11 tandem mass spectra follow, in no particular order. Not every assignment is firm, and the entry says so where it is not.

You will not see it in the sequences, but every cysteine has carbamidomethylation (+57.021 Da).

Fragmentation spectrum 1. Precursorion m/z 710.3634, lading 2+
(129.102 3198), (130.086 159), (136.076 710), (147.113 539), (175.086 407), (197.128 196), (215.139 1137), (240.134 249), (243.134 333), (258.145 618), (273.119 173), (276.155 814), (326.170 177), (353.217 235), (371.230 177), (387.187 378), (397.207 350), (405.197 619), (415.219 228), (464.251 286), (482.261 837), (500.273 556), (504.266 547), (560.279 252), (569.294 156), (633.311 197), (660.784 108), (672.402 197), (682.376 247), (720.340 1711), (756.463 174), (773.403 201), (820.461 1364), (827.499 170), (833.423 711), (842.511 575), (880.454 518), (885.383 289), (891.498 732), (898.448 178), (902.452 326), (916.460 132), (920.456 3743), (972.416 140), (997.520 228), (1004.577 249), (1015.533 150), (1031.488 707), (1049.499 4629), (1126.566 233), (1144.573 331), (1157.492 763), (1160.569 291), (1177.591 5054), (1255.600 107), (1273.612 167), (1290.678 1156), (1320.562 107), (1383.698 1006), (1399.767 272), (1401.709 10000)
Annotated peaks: y1 +K (147.113), y2 +E (276.155), y3 +E (405.197), y4 +V (504.266), y5 +E (633.311), y6 +S (720.340), y7 +L (833.423), y8 +S (920.456), y9 +E (1049.499), y10 +K (1177.591), y11 +L (1290.678), b2 +EL (243.134), b3 +K (371.230), b4 +E (500.273), b8 (916.460), b9 +V (1015.533), b10 +E (1144.573), b11 +E (1273.612), y1-H2O (129.102), y1-NH3 (130.086), y2-H2O (258.145), y3-H2O (387.187), y8-H2O (902.452), y9-H2O (1031.488), y10-NH3 (1160.569), b3-H2O (353.217), b4-H2O (482.261), b5-H2O (569.294), b6-H2O (682.376), b8-H2O (898.448), b9-H2O (997.520), b10-H2O (1126.566), b11-H2O (1255.600), a2 (215.139)
Proposed peptides:
* ELKESLSEVEEK [99%]
Monoisotopic mass: 1418.7141 Da
Intensity explained: 61%

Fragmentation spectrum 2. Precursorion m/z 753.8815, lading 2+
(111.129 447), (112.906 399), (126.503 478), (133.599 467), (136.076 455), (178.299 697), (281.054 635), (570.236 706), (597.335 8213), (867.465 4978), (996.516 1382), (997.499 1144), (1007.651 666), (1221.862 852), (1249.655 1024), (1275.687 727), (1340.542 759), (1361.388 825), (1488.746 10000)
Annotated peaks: y5 (597.335), y8 +AAQ (867.465), y9 +E (996.516), y12 +GPV (1249.655)
Proposed peptides:
* QEGPVEAAQPPVER [90%]
Monoisotopic mass: 1505.7474 Da
Intensity explained: 45%

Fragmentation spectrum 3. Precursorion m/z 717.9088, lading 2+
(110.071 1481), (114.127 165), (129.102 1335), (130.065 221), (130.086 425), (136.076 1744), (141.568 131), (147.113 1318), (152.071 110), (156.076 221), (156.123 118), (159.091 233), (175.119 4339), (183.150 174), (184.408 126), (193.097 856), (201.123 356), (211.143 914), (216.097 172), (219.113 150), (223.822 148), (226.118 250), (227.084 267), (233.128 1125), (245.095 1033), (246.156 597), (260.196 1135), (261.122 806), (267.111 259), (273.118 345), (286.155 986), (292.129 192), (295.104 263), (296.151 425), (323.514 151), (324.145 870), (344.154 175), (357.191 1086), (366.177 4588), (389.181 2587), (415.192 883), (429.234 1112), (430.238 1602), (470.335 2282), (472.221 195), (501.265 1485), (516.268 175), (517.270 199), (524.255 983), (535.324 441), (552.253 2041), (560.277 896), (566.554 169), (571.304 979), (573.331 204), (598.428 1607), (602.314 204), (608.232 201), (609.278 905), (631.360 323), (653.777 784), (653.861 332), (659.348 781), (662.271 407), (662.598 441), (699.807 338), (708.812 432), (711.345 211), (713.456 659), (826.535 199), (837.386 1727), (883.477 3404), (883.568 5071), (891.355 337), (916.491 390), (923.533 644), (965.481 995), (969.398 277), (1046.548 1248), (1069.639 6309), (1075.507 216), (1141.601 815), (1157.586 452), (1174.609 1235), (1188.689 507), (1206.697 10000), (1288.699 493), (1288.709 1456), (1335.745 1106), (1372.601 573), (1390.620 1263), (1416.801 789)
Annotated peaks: y1 +K (147.113), y2 +L (260.196), y4 +PL (470.335), y5 +K (598.428), y6 +D (713.456), y7 +L (826.535), y8 +G (883.568), y9 +W (1069.639), y9^2+ (535.324), y10 +H (1206.697), y11 +E (1335.745), b3 +VEH (366.177), b4 +W (552.253), b5 +G (609.278), b7 +LD (837.386), b8 +K (965.481), b11 +PLL (1288.709), y1-H2O (129.102), y1-NH3 (130.086), y10-H2O (1188.689), a2 (201.123), PL-CO internal (183.150), PL internal (211.143), HW-CO internal (296.151), HW internal (324.145), WGL internal (357.191), WGLD internal (472.221), immonium H (110.071), immonium W (159.091)
Proposed peptides:
* VEHWGLDKPLLK [99%]
Monoisotopic mass: 1433.8031 Da
Intensity explained: 54%

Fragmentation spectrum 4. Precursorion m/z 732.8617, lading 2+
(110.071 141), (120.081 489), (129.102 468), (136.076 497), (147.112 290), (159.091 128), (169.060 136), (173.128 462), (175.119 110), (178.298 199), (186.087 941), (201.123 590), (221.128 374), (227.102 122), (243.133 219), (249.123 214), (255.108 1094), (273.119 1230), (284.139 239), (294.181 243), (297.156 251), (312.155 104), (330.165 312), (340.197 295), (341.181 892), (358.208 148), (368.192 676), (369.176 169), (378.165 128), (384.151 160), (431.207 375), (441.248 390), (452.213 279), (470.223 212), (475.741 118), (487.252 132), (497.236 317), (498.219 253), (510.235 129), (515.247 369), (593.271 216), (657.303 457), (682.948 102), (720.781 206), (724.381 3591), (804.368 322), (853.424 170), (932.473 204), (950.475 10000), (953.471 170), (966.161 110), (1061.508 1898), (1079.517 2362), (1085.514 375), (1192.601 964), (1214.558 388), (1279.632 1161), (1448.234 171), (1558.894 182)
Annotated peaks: y1 +K (147.112), y2 +F (294.181), y3 +F (441.248), y5 +PW (724.381), y6 +E (853.424), y7 +P (950.475), y7^2+ (475.741), y8 +E (1079.517), y9 +L (1192.601), y10 +S (1279.632), b2 +AN (186.087), b3 +S (273.119), b5 +LE (515.247), y1-H2O (129.102), y7-H2O (932.473), y8-H2O (1061.508), b2-NH3 (169.060), b3-H2O (255.108), b4-H2O (368.192), b4-NH3 (369.176), b5-H2O (497.236), b5-NH3 (498.219), a5 (487.252), SL-CO internal (173.128), SL internal (201.123), EP internal (227.102), LE internal (243.133), PW internal (284.139), SLE-H2O internal (312.155), SLE internal (330.165), PWF internal (431.207), PEPW internal (510.235), PEPWF internal (657.303), PEPWFF internal (804.368), immonium F (120.081), immonium W (159.091)
Proposed peptides:
* ANSLEPEPWFFK [99%]
Monoisotopic mass: 1463.7085 Da
Intensity explained: 84%

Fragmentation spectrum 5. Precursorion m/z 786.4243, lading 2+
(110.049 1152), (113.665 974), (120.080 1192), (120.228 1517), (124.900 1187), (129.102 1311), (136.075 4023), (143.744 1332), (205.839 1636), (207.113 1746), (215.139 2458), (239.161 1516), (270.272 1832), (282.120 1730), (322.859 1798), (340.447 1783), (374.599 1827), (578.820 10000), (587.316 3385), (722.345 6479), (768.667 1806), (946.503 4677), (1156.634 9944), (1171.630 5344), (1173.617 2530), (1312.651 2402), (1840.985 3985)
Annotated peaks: y8 (946.503), y10 +PL (1156.634), y10^2+ (578.820), b2 +LT (215.139), b12 (1312.651), y1-H2O (129.102), immonium Y (136.075)
Proposed peptides:
* LTSNPLASHDYILK [90%]
Monoisotopic mass: 1570.8355 Da
Intensity explained: 44%

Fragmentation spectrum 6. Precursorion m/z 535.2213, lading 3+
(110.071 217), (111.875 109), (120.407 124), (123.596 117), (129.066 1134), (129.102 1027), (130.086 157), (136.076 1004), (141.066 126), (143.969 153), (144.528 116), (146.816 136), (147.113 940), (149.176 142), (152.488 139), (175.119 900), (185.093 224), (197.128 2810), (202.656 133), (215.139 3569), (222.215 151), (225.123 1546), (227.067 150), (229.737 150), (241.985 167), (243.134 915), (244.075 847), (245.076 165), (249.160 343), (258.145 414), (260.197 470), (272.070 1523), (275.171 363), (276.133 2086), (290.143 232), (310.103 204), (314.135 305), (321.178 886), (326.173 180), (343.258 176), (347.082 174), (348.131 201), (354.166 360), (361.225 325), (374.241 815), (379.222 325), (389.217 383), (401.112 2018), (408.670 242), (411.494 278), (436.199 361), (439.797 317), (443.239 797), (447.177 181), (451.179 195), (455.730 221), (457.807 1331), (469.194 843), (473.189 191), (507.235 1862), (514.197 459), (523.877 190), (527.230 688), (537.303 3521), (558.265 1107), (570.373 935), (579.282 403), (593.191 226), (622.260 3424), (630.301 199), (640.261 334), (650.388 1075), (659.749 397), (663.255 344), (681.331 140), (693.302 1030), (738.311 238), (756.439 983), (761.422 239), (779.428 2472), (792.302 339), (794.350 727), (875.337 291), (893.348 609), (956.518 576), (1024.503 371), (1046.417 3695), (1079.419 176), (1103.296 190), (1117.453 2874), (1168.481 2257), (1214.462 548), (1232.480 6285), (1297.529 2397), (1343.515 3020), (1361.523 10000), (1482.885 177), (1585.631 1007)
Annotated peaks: y1 +R (175.119), y3 +NM(ox) (436.199), y11 (1214.462), b7^2+ (354.166), b8 +S (794.350), b11^2+ +GDS (527.230), b12 +D (1168.481), y7-H2O (792.302), a3 (275.171)
Proposed peptides:
* KSSSTSESGDSDNM(ox)R [90%]
Monoisotopic mass: 1602.6428 Da
Intensity explained: 7%

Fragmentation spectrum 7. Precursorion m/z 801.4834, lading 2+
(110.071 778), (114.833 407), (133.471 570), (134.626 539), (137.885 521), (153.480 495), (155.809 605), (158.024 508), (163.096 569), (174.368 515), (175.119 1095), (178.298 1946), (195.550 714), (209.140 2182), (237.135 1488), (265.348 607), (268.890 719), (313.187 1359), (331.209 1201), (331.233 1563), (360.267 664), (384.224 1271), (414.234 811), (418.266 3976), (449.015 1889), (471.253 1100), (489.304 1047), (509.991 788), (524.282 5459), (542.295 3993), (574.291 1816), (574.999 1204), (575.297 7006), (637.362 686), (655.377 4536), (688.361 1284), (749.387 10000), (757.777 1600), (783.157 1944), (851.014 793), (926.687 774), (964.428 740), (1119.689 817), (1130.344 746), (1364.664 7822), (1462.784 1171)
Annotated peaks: y1 +R (175.119), b4 (384.224), b5 +S (471.253), b6 +A (542.295), b7 +L (655.377), b6-H2O (524.282), b7-H2O (637.362)
Proposed peptides:
* LGNVSALRTFRVLR [90%]
Monoisotopic mass: 1600.9525 Da
Intensity explained: 22%

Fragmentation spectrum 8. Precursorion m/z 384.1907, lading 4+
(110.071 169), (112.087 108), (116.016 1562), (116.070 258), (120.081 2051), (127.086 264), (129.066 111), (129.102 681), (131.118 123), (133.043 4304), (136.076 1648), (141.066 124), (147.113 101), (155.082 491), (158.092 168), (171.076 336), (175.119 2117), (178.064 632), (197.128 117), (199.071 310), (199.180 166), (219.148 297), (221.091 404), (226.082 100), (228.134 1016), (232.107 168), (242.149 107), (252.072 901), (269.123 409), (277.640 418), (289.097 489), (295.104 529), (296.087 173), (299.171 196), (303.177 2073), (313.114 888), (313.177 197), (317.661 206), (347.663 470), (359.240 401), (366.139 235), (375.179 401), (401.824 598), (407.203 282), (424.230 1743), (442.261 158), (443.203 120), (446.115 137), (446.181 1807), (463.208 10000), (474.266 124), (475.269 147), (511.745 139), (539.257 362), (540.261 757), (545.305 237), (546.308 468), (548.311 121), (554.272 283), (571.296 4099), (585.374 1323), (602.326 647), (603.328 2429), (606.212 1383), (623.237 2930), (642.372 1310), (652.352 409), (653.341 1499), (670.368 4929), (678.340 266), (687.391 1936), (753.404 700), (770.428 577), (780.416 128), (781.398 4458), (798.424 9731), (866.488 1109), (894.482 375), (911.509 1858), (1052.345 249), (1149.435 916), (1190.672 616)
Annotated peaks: y1 +R (175.119), y2 +Q (303.177), y3 +C (463.208), y3^2+ (232.107), y4 +C (623.237), b4 (424.230), b5 +F (571.296), b6 +V (670.368), b7 +Q (798.424), b8 +L (911.509), y1-NH3 (158.092), y3-NH3 (446.181), y4-NH3 (606.212), b4-NH3 (407.203), b5-NH3 (554.272), b5-NH3^2+ (277.640), b6-H2O (652.352), b6-NH3 (653.341), b7-H2O (780.416), b7-NH3 (781.398), b8-NH3 (894.482), a6 (642.372), a7 (770.428), VQ internal (228.134), QL internal (242.149), CQ internal (289.097), GTHF internal (443.203), immonium H (110.071), immonium R-NH3 (112.087), immonium F (120.081), immonium C(cam) (133.043)
Proposed peptides:
* KGTHFVQLCCQR [99%]
Monoisotopic mass: 1532.7340 Da
Intensity explained: 70%

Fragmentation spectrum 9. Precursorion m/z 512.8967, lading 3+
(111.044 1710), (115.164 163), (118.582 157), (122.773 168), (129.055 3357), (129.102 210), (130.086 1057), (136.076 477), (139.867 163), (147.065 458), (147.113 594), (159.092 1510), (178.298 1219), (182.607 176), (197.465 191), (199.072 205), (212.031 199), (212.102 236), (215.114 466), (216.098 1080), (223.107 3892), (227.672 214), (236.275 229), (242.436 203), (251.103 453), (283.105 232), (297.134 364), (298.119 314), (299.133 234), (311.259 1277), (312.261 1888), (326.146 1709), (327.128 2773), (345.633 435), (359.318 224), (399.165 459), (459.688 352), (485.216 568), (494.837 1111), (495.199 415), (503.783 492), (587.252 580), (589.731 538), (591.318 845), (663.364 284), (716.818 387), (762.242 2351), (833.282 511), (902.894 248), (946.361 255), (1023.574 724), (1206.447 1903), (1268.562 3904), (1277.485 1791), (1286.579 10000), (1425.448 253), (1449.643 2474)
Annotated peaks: no assignments
Proposed peptides: not identified

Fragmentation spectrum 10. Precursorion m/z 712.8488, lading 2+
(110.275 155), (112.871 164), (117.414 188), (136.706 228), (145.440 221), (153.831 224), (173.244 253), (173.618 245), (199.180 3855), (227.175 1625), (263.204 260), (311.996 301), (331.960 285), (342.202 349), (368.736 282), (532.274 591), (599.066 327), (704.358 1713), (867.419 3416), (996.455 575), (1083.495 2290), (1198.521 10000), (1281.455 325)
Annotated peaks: y5 (532.274), y7 +TA (704.358), y8 +Y (867.419), y9 +E (996.455), y10 +S (1083.495), y11 +D (1198.521), b2 +II (227.175), b3 +D (342.202), a2 (199.180)
Proposed peptides:
* IIDSEYTAQEGAK [99%]
Monoisotopic mass: 1423.6831 Da
Intensity explained: 88%

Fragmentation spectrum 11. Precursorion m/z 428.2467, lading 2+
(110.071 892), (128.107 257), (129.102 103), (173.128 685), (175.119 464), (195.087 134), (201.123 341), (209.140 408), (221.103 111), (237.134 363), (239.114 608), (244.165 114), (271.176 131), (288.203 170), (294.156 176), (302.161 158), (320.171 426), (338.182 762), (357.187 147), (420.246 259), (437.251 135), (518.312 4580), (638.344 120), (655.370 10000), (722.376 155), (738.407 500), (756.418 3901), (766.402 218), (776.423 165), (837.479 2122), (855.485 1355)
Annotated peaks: y1 +R (175.119), y2 +I (288.203), y4 +VM (518.312), y5 +H (655.370), y6 +T (756.418), b2 +VT (201.123), b3 +H (338.182), b4 +V (437.251), y2-NH3 (271.176), y5-NH3 (638.344), y6-H2O (738.407), b3-H2O (320.171), a2 (173.128), parent (855.485), HV-CO internal (209.140), TH-H2O internal (221.103), HV internal (237.134), TH internal (239.114), immonium H (110.071)
Proposed peptides:
* VTHVMIR [99%]
Monoisotopic mass: 854.4796 Da
Intensity explained: 87%

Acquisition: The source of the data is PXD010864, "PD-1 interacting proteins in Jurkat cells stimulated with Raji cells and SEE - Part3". Source species: Homo sapiens. Affinity purification-mass spectrometry of Twin-Strep-tagged PD-1 expressed in Jurkat T cells to define the PD-1 interactome after contact with Raji B cells, with or without PD-L1 and the superantigen SEE. Cells were lysed before or 2 and 5 min after contact, with untagged PD-1 Jurkat cells as specificity controls, in three biological replicates. The runs here are peak lists from data-dependent runs used for spectral library building. The protease here was trypsin. The mass spectrometer used for acquisition was Orbitrap Fusion Lumos. Where isotope peaks gave a fragment's charge, it was converted to its singly charged m/z.